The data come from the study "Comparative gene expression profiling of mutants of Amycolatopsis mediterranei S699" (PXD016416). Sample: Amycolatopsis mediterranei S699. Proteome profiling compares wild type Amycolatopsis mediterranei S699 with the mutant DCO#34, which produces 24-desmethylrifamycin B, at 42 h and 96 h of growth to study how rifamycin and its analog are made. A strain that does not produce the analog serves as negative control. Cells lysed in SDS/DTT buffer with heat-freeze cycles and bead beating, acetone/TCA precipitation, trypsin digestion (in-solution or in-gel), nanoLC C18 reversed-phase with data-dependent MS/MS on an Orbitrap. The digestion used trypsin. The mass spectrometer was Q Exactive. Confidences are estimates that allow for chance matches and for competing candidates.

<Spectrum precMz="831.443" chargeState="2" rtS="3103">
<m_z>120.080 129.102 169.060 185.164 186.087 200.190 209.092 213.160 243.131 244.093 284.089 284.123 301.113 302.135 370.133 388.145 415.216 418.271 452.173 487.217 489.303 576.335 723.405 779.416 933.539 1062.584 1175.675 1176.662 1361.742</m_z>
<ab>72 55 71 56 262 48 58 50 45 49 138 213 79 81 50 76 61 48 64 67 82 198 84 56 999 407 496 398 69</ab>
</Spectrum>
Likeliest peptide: GQDSVLEPLFSAGTLK
Confidence: confident, 99%
Modifications: none | Calculated monoisotopic mass: 1660.8672 Da | Share of listed intensity explained: 83% | Protein match: Sugar ABC transporter periplasmic protein (RAM_13120, A0A9R0U7X1) | Residues: 196-211 | Organism: Amycolatopsis mediterranei | Neutral mass: 1660.871 Da
Marked peaks: y9 (933.539), y11 (1175.675), y10 (1062.584), b2 (186.087), internal-DSV-H2O (284.123), y6 (576.335), b3-NH3 (284.089), y7 (723.405), y5 (489.303), internal-DSV (302.135), b3 (301.113), b4 (388.145), immonium F (120.080), b2-NH3 (169.060), b5 (487.217), internal-DSVL (415.216), internal-VL-CO (185.164), y1-H2O (129.102), internal-VL (213.160), b4-H2O (370.133), internal-QD (244.093), y4 (418.271)